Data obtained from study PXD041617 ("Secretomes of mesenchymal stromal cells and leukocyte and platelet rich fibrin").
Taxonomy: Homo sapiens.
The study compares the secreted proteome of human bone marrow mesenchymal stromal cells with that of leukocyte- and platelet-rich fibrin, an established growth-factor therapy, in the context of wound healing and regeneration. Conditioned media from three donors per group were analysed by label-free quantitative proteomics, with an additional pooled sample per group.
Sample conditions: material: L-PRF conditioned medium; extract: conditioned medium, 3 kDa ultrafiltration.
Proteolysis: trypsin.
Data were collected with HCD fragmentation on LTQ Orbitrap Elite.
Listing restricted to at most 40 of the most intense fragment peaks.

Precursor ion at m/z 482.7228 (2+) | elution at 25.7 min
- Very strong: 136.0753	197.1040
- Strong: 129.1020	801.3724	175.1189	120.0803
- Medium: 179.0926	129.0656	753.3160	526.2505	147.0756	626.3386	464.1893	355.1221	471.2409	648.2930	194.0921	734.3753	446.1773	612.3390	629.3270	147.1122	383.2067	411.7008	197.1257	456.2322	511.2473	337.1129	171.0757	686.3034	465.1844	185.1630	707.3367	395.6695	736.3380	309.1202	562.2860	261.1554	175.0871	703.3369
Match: YGDEEVPR [55%]; alternatively anything else [45%]
Observed mass: 963.431 Da
Peak labels:
* 136.08 = imm. Y
* 175.12 = y1
* 629.33 = y5
* 801.37 = y7